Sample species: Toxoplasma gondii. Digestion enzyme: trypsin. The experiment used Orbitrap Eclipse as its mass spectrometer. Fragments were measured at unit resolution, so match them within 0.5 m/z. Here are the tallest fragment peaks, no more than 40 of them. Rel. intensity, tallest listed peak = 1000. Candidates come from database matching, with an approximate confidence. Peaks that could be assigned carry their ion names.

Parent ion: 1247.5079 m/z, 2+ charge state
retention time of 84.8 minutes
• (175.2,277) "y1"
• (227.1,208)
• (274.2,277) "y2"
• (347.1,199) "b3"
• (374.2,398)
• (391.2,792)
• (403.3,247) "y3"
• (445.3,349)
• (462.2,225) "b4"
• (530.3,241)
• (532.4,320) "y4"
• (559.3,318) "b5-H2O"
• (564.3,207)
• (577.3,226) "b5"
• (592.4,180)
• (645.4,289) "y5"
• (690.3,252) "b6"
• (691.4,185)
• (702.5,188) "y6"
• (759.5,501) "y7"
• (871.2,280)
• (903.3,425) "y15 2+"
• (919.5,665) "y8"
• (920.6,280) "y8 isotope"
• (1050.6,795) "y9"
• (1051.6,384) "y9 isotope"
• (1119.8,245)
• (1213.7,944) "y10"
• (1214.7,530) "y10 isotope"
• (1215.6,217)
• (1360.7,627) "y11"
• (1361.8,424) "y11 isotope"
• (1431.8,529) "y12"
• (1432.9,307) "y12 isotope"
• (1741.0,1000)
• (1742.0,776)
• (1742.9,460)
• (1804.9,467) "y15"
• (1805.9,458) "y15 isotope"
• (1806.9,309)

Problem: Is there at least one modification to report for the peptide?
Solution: Yes, list carbamidomethylation on C3, oxidation on M9 and carbamidomethylation on C14.

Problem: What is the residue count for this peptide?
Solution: 21 residues.

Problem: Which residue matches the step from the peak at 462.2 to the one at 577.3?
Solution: The peaks are 115.1 apart, matching aspartate (D) with residue mass 115.0.

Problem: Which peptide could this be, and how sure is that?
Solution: {"GEC[+57.0215]DDLPEM[+15.9949]AFYMC[+57.0215]GGLEEVR": "99%"}